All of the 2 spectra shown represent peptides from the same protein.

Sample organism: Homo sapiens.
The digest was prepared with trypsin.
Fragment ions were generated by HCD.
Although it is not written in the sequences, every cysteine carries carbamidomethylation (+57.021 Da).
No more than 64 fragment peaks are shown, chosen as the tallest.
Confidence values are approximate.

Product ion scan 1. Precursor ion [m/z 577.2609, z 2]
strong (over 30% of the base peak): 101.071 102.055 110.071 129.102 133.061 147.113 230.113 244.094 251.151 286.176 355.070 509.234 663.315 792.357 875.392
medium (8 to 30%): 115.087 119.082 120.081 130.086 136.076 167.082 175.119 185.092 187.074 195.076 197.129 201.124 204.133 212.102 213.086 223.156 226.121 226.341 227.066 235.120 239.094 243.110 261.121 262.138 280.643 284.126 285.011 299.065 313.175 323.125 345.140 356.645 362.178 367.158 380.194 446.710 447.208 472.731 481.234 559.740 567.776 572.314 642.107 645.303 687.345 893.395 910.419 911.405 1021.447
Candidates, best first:
- HLEEPGETQN (confident, 99%)
Annotated peaks: b4 at 509.234 | y1 at 133.061 | imm(H) at 110.071 | b7 at 792.357 | b2 at 251.151 | b6 at 663.315 | imm(E) at 102.055 | imm(Q) at 101.071 | y2-NH3 at 244.094 | b8-H2O at 875.392 | a2 at 223.156 | y2-H2O at 243.110 | y2 at 261.121 | b3-H2O at 362.178 | EPG internal at 284.126 | b3 at 380.194 | y3-NH3 at 345.140 | b8²⁺ at 447.208 | b9 at 1021.447 | b6-H2O at 645.303 | b8 at 893.395

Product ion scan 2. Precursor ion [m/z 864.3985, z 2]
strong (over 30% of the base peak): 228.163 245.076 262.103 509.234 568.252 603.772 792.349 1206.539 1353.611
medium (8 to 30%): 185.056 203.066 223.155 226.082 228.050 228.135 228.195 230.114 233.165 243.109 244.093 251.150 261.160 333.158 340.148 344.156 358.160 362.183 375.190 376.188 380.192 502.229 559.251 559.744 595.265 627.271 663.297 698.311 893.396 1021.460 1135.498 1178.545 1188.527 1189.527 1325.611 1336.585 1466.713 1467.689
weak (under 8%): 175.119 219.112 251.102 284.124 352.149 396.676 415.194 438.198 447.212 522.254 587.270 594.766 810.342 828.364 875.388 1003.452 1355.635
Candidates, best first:
- HLEEPGETQNAFLNE (confident, 99%)
Annotated peaks: b11²⁺ at 603.772 | y2 at 262.103 | b11 at 1206.539 | b4 at 509.234 | b7 at 792.349 | b12 at 1353.611 | b10²⁺ at 568.252 | y2-NH3 at 245.076 | b2 at 251.150 | LN internal at 228.135 | b9 at 1021.460 | b8 at 893.396 | y3 at 375.190 | b10 at 1135.498 | a2 at 223.155 | FL-CO internal at 233.165 | y3-NH3 at 358.160 | b3 at 380.192 | a12 at 1325.611 | TQN internal at 344.156 | b11-NH3²⁺ at 595.265 | b12-NH3 at 1336.585 | b11-H2O M+1 at 1189.527 | y2-H2O at 244.093 | b10-NH3²⁺ at 559.744 | b10-H2O²⁺ at 559.251 | NAF internal at 333.158 | b3-H2O at 362.183 | TQ internal at 230.114 | PGETQN internal at 627.271 | a11 at 1178.545 | b9-H2O²⁺ at 502.229 | FL internal at 261.160 | QN internal at 243.109 | b11-H2O at 1188.527 | b8-H2O at 875.388 | y4 at 522.254 | b11-H2O²⁺ at 594.766 | b9-H2O at 1003.452 | b8-H2O²⁺ at 438.198 | EPG internal at 284.124 | AF internal at 219.112 | TQNA internal at 415.194 | b7²⁺ at 396.676

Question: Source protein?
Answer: Secretogranin-1 (CHGB, P05060).

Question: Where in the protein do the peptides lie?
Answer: HLEEPGETQN (187-196), HLEEPGETQNAFLNE (187-201).

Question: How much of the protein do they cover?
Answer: 2% (15 of 677 residues).